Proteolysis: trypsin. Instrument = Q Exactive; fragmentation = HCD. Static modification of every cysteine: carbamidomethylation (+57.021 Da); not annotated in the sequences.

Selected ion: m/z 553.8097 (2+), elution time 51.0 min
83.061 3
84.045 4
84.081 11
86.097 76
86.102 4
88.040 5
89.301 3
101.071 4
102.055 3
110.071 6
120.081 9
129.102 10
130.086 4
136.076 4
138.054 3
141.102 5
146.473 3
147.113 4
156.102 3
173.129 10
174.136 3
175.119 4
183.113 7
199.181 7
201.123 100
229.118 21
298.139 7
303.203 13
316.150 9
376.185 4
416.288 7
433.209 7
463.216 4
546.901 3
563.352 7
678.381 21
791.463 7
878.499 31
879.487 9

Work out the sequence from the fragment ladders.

A neutral mass of 1105.605 Da follows from the precursor at m/z 553.8097 with charge 2+.

Here is the y series, read from the C-terminus and starting from water plus a proton (19.018):
y1 147.113: +128.095 = K
y ion 303.203: +156.090 = a gap (could be R, or G + V, in either order)
y ion 416.288: +113.085 = L/I
y ion 563.352: +147.064 = F
y ion 678.381: +115.029 = D
y ion 791.463: +113.082 = L/I
y ion 878.499: +87.036 = S
Step from the last y ion to MH+: 228.11 = a gap (could be D + L/I, or E + V, or M + P, in either order)

b ions in order from the N-terminus, measured from a proton (1.007):
b2 229.118: +228.111 = a gap (could be D + L/I, or E + V, or M + P, in either order)
b3 316.150: +87.032 = S

What the steps support is {228.111}SLDFL{156.090}K; they leave the rest open. Read L as L or I.

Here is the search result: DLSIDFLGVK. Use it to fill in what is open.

DL weighs 228.111, for the gap of 228.111.
GV weighs 156.090, for the gap of 156.090.
Peptide mass: 1105.602 Da (calculated).

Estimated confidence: 99%
Identified fragments: 201.123 = a(2); 86.097 = L/I immonium; 878.499 = y(8); 229.118 = b(2); 678.381 = y(6); 303.203 = y(3); 84.081 = K-NH3 immonium; 129.102 = y(1)-H2O; 120.081 = F immonium; 316.150 = b(3); 791.463 = y(7); 416.288 = y(4); 563.352 = y(5); 298.139 = b(3)-H2O; 433.209 = int. DFLG; 88.040 = a(1); 463.216 = int. SIDF; 130.086 = y(1)-NH3; 147.113 = y(1); 376.185 = int. IDF